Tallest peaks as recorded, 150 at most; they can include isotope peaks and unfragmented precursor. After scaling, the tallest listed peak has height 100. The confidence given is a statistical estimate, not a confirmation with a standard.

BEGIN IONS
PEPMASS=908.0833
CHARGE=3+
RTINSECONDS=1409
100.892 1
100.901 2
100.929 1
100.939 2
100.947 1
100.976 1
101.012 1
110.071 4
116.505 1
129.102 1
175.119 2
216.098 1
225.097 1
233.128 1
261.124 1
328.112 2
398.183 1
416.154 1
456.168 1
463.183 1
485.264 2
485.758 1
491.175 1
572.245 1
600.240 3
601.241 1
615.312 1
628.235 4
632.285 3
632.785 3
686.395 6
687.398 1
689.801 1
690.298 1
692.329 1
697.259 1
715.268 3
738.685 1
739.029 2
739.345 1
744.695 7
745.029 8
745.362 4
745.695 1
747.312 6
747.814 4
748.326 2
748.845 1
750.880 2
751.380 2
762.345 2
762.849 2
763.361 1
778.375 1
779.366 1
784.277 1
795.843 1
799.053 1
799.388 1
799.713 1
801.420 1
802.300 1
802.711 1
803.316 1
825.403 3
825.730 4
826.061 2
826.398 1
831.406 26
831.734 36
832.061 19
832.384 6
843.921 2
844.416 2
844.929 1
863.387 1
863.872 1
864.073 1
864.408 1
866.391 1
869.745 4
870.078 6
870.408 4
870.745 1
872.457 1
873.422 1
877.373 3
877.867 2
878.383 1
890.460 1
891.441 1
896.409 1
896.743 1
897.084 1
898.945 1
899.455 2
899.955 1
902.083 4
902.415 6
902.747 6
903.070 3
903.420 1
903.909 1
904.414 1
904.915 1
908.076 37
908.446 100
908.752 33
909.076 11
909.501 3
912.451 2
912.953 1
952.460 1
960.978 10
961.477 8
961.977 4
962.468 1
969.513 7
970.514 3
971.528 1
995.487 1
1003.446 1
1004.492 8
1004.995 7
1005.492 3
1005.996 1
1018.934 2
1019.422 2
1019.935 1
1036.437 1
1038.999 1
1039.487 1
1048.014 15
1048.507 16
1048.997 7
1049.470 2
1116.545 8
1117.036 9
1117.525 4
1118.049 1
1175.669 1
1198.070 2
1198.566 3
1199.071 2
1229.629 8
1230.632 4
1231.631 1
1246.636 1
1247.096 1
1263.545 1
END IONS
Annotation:
y1 +R: 175.119
y6: 686.395
y7 +D: 801.420
y8 +A: 872.457
y9 +P: 969.513
y9^2+: 485.264
y11 +PY: 1229.629
y11^2+: 615.312
y13^2+ +RD: 750.880
y14^2+ +W: 843.921
y15^2+ +H: 912.451
y16^2+ +P: 960.978
y17^2+ +S: 1004.492
y18^2+ +S: 1048.014
y19^2+ +H: 1116.545
y20^2+ +Y: 1198.070
y20^3+: 799.053
y21^3+ +P: 831.406
y22^3+ +D: 869.745
b3 +DDP: 328.112
b4 +Y: 491.175
b5 +H: 628.235
b6 +S: 715.268
b7 +S: 802.300
b11^2+: 689.801
b12^2+ +D: 747.312
b13^2+ +P: 795.843
b14^2+ +Y: 877.373
b17^2+ +PAD: 1018.934
y16-17^2+: 952.460
y17-18^2+: 995.487
y18-18^2+: 1038.999
y18-17^2+: 1039.487
b6-18: 697.259
a4: 463.183
a5: 600.240
p-18^3+: 902.083
HS internal: 225.097
PY-28 internal: 233.128
PY internal: 261.124
PYH internal: 398.183
PYHSS internal: 572.245
PHWRD internal: 692.329
Imm-H: 110.071
a5 M+1: 601.241
y6 M+1: 687.398
b11^2+ M+1: 690.298
b12^2+ M+1: 747.814
y13^2+ M+1: 751.380
y20^3+ M+1: 799.388
y21^3+ M+1: 831.734
y21^3+ M+2: 832.061
y14^2+ M+1: 844.416
y22^3+ M+1: 870.078
y22^3+ M+2: 870.408
y22^3+ M+3: 870.745
b14^2+ M+1: 877.867
p-18^3+ M+1: 902.415
p-18^3+ M+2: 902.747
y15^2+ M+1: 912.953
y16^2+ M+1: 961.477
y16^2+ M+2: 961.977
y9 M+1: 970.514
y17^2+ M+1: 1004.995
y17^2+ M+2: 1005.492
y17^2+ M+3: 1005.996
y18^2+ M+1: 1048.507
y20^2+ M+1: 1198.566
y20^2+ M+2: 1199.071
y11 M+1: 1230.632
y11 M+2: 1231.631
Plausible peptides:
1. DDPYHSSPHWRDPYPADQAAQIR 99%
Formula: C120H168N36O38
Calculated mass: 2721.2320 Da
Mass error: -1.5 ppm
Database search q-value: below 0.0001
Source protein: Hyalurononglucosaminidase (Amuc_0052, B2ULA9)
Neutral mass: 2721.228 Da
Residues the ladder does not order: Q18-I22

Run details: The material is from Akkermansia muciniphila ATCC BAA-835. Sample conditions: strain: MucT (ATCC BAA-835); material: cells; medium: basal medium; treatment: vehicle control; time: 21 h. Digestion enzyme: trypsin. Fragmentation by HCD; spectra measured on Orbitrap Exploris 480.